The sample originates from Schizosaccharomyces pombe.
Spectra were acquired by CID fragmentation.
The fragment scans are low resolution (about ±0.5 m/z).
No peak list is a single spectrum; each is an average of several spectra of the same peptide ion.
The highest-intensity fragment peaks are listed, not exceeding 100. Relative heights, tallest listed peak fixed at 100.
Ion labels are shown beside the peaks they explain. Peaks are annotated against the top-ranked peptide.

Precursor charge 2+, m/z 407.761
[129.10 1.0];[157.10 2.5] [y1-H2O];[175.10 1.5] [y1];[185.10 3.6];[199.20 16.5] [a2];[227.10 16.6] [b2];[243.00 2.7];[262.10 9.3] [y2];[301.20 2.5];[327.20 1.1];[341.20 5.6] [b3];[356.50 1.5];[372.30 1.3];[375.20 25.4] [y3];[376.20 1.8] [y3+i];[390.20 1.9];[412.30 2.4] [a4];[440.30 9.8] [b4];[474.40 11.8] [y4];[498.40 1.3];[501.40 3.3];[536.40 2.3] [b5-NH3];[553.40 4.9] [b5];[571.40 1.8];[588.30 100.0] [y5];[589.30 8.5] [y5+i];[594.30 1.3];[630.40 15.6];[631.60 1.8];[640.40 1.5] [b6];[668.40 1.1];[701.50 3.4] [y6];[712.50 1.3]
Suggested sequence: LLNVLSR
ID confidence: firm
Other candidates: none
Modified residues: none; Molecular formula: C36H67N11O10; Monoisotopic mass: 813.5072 Da; Share of listed intensity explained: 84%; Order not fixed by the main ion series: none